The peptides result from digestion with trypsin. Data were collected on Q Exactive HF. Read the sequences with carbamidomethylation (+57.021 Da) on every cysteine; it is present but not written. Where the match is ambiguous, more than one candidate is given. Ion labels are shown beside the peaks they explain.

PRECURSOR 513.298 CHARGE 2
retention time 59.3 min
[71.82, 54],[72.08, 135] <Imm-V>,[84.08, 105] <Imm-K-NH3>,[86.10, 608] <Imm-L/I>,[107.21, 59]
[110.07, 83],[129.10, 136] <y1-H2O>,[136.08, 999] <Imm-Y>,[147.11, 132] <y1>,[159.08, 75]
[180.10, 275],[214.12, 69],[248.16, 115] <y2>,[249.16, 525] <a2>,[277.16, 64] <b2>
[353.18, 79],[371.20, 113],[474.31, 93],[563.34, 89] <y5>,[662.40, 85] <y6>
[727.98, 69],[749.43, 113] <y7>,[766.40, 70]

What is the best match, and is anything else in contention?
  YLSVTTLTK, almost certain, 99%

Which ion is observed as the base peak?
m/z 136.08 = Imm-Y; the immonium ion of tyrosine.

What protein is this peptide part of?
Exodeoxyribonuclease 7 large subunit (xseA, Q04KB0, Streptococcus pneumoniae), residues 4 to 12.

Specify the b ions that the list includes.
b2.